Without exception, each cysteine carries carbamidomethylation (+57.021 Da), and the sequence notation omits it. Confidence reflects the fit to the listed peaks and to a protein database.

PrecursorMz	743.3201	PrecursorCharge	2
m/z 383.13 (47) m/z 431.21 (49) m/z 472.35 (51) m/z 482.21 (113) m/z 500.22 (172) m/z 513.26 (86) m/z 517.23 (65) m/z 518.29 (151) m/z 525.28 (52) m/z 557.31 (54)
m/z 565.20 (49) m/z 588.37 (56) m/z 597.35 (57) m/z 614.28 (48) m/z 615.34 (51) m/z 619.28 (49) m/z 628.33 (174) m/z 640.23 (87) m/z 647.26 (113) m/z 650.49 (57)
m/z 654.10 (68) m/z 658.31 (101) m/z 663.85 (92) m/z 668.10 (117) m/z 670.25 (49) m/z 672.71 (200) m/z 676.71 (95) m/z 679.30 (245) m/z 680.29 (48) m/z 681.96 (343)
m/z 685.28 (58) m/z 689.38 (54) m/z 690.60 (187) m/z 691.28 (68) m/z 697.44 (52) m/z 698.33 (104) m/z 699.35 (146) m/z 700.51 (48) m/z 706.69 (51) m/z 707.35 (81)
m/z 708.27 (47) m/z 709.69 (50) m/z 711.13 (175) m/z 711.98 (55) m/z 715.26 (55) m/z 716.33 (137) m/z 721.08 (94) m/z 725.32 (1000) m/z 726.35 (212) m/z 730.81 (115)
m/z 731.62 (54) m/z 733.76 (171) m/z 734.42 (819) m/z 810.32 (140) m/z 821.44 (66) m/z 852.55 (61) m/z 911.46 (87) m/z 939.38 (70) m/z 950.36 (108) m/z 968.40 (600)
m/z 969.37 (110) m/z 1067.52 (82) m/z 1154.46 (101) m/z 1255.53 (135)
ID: TETSVGTYESHSTS
Estimated confidence: confident, 99%
Close rivals: nothing close
Modified residues: none | Calculated monoisotopic mass: 1484.6267 Da | Mass error: -0.7 ppm | Backbone bonds with an ion: 9 of 13 | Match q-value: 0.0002 | Observed mass: 1484.626 Da
Explained peaks:
precursor-H2O(2+)	734.42
y9	968.40
b13-H2O(2+)	681.96
y12(2+)	628.33
b5-H2O or y5-H2O	500.22
b5 or y5	518.29
y7	810.32
y12	1255.53
y6	647.26
y9 M+1	969.37
b9-H2O or y9-H2O	950.36
b7-H2O	658.31
y11	1154.46
b12(2+)	640.23
y8	911.46
y10	1067.52
b8-H2O	821.44
b6-H2O	557.31
y10-H2O(2+)	525.28
y12-H2O(2+)	619.28
y4	431.21

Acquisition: Experimental condition: run type: standard; material: synthetic tryptic peptide pool. Instrument: Orbitrap Fusion ETD, CID. Expect fragment mass errors of up to 0.5 m/z. The peptides are synthetic standards.